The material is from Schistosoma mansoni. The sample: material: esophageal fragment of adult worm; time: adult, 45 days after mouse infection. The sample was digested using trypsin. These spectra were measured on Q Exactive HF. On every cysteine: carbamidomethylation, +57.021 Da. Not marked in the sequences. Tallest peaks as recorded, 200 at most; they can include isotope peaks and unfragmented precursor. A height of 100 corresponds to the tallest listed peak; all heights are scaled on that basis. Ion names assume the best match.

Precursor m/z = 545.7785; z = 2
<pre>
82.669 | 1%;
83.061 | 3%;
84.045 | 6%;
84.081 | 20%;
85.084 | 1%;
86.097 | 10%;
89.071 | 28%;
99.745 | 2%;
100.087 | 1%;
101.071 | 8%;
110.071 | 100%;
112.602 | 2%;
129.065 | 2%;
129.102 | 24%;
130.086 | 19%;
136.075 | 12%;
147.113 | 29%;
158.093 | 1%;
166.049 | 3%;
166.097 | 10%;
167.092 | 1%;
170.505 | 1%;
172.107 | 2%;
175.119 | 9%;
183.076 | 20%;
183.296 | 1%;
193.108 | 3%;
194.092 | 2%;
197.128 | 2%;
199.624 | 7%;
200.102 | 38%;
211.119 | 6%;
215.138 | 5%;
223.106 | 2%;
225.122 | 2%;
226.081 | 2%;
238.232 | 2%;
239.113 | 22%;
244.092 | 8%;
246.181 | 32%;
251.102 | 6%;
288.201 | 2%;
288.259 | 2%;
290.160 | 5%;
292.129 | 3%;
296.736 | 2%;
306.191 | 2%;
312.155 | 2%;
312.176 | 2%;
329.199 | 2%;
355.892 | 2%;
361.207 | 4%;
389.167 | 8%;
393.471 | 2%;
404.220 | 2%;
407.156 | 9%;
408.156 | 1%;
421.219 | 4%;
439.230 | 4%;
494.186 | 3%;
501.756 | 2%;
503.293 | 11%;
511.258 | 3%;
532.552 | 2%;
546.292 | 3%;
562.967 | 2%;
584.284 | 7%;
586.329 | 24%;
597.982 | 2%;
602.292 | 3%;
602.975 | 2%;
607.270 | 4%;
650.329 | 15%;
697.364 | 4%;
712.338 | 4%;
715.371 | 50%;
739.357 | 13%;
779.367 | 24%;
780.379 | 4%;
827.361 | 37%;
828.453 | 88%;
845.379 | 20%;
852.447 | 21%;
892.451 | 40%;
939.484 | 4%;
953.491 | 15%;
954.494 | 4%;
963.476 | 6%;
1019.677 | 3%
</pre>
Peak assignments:
- 84.045: immonium Q-NH3
- 84.081: immonium K-NH3
- 85.084: immonium K-NH3 13C
- 86.097: immonium L/I
- 101.071: immonium Q
- 110.071: immonium H
- 129.102: y1-H2O
- 130.086: y1-NH3
- 136.075: immonium Y
- 147.113: y1
- 211.119: a2
- 239.113: b2
- 246.181: y2
- 361.207: y3
- 407.156: internal-YQD
- 408.156: internal-YQD 13C
- 421.219: b4-H2O
- 439.230: b4
- 494.186: internal-SYQD
- 584.284: b5-H2O
- 602.292: b5
- 712.338: b6-H2O
- 739.357: y6
- 827.361: b7-H2O
- 845.379: b7
- 852.447: y7
- 953.491: y8
- 954.494: y8 13C
Best candidate: HTLSYQDVK, firm, 99%
Monoisotopic mass: 1089.5455 Da | Explained intensity: 47% | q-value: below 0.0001 | Precursor neutral mass: 1089.542 Da | Residues the ladder does not order: none
Apparently also in the isolation window: AQLEM[Oxidation]SQIR [z=2] - y1 175.119, b2 200.102, y2 288.201, y4 503.293, y5 650.329, y6 779.367, y7 892.451